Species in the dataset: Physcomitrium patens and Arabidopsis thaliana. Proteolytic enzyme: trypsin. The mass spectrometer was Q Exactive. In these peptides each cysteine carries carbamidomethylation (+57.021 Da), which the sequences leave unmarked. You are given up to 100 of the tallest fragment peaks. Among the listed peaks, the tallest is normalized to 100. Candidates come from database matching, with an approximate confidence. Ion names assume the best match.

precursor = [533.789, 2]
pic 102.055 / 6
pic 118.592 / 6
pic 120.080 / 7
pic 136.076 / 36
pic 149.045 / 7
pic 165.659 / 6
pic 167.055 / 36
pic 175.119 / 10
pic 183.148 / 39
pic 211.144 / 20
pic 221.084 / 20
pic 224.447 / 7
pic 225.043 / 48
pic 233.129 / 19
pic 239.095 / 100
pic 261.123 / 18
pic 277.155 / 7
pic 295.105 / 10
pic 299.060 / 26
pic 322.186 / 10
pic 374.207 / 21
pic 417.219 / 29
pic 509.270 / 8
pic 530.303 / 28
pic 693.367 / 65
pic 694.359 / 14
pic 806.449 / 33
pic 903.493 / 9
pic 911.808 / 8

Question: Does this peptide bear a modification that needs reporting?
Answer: Nope.

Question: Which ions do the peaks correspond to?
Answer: y1 +R (175.119), y4 +GAN (417.219), y5 +L (530.303), y6 +Y (693.367), y7 +I (806.449), b2 +YP (261.123), b3 +I (374.207), a2 (233.129), internal-PI-CO (183.148), internal-PI (211.144), internal-IY (277.155), imm. Y (136.076)

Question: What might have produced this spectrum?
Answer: YPIYLGANR (prob. 99%)